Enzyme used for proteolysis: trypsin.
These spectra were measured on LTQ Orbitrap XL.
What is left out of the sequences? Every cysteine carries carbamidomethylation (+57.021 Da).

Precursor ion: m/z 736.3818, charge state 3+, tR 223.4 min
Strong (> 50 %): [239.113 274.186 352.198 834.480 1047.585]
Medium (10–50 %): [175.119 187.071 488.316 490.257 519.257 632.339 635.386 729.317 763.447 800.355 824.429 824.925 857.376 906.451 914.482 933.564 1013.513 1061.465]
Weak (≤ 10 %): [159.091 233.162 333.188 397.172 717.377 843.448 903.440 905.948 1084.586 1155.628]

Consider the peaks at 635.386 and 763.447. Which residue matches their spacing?
The observed gap, 128.061, agrees with the residue mass of glutamine (Q), 128.059.

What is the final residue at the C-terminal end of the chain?
Arginine, R.

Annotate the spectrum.
y1 175.119; y4 488.316; y5 635.386; b6 729.317; y6 763.447; b7 800.355; y7 834.480; b8 857.376; y9 1047.585; b10 1061.465

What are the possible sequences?
- HYDEALAGFGVNVAQFSLLR - confident, 99%

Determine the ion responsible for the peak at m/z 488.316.
m/z 488.316: y4, the last 4 residues (SLLR), charge 1+.

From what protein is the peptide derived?
Transcriptional regulator, MarR family (PP_1683, Q88M91), residues 21 to 40.

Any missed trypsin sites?
No, none.